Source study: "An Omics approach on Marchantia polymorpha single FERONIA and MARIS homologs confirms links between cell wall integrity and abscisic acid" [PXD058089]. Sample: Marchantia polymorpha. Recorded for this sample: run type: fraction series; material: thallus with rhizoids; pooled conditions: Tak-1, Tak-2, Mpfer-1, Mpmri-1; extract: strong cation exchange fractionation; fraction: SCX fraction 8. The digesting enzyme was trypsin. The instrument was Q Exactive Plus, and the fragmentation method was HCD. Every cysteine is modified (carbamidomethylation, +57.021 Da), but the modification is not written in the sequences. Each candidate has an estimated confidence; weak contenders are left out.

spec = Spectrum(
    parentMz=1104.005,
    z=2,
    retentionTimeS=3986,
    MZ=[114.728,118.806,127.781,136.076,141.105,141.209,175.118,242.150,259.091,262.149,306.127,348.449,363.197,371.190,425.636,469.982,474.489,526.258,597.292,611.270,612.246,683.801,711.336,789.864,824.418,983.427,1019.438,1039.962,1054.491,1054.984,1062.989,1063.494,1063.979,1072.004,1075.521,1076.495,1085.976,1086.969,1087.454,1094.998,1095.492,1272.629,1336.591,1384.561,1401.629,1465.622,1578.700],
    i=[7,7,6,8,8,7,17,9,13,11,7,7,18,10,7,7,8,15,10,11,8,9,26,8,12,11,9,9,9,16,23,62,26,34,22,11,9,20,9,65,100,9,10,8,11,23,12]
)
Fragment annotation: [(175.12, "y1"), (262.15, "y2"), (363.20, "y3"), (526.26, "y4"), (597.29, "y5"), (711.34, "y6"), (824.42, "y7"), (1075.52, "y10"), (1336.59, "y12"), (1465.62, "y13"), (789.86, "y14++"), (983.43, "y17++"), (1039.96, "y18++"), (242.15, "b2"), (371.19, "b3"), (611.27, "b5-H2O"), (612.25, "b5-NH3"), (1072.00, "parent-CH4SO++"), (1095.00, "parent-H2O++"), (1095.49, "parent-NH3++"), (259.09, "EE internal"), (136.08, "imm. Y")]
Best candidate: QLEEEIENM[+15.9949]GGHLNAYTSR
Est. probability: 99%
PTMs: oxidation on M9
Molecular formula: C91H143N27O35S
Share of listed intensity explained: 59%
Bonds covered: 14 of 18
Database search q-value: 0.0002
Protein: mitochondrial processing peptidase (AXG93_3873s1270, A0A176VI01)
Protein positions: 119-137
Taxon: Marchantia polymorpha
Observed mass: 2205.995 Da